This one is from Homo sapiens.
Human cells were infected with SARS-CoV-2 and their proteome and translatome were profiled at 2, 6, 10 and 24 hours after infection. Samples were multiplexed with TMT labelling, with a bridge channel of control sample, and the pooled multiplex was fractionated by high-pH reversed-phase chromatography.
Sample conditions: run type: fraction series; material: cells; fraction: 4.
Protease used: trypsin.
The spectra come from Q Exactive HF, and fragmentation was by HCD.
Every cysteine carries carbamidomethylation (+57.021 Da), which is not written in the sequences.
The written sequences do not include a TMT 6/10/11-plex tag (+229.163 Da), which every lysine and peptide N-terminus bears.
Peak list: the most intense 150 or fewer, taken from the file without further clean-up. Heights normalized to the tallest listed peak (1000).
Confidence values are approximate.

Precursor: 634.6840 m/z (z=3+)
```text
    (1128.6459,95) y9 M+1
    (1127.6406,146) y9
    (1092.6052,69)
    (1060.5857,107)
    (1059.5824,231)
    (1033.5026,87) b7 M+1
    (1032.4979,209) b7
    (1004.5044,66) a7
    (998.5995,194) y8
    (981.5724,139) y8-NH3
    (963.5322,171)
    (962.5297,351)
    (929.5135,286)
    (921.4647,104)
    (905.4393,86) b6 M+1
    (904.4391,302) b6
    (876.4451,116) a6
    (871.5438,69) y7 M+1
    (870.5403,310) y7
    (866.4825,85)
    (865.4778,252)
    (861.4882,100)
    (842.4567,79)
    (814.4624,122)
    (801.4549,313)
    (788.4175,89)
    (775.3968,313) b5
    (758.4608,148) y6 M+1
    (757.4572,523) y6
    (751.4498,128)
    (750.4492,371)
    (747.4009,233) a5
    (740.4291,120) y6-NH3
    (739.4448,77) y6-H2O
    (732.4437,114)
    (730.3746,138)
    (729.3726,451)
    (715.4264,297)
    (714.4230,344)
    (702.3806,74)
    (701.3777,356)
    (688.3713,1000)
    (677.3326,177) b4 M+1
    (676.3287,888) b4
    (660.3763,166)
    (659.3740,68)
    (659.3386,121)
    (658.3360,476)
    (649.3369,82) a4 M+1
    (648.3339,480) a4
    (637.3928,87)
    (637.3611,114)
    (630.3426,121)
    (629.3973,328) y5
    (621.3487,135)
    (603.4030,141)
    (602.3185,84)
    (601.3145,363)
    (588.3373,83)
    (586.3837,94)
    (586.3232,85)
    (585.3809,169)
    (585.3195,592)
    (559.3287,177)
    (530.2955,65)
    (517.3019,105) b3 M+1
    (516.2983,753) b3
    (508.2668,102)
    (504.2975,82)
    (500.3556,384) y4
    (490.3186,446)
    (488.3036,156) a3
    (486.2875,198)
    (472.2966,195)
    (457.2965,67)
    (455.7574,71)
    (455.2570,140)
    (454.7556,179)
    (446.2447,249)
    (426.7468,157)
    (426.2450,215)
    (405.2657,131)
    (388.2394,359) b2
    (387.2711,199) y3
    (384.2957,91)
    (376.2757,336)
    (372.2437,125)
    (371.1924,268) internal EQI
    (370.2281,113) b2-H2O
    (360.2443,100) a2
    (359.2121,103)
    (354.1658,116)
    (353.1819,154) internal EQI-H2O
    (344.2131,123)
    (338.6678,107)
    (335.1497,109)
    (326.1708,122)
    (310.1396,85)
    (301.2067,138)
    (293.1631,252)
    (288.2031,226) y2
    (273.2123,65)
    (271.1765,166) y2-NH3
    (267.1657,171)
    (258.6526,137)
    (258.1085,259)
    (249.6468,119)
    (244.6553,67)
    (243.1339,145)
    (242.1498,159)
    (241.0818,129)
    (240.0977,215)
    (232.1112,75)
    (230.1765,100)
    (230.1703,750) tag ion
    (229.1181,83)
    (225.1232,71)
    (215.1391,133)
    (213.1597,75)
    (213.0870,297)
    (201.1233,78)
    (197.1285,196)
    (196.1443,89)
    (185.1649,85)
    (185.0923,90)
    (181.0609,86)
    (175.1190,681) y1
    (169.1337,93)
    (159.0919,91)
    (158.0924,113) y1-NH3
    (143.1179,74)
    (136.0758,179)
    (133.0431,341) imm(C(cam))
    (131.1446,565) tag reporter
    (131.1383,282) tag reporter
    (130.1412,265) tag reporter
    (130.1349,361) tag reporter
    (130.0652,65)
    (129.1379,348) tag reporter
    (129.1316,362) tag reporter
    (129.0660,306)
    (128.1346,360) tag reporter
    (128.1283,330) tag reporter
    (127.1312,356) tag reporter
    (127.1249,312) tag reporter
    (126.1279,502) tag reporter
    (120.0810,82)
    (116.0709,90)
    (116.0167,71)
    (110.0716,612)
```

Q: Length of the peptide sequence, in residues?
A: It has 14 residues.

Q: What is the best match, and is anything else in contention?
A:
* GTQCVEQIQELVLR | 0.99
Probably mixed in: TDLEIQIEELNK [z=3] - y1 376.28, b2 446.24, y2 490.32, b3 559.33, y3 603.40, b4 688.37, y4 732.44, b5 801.45, y5 861.49, b6 929.51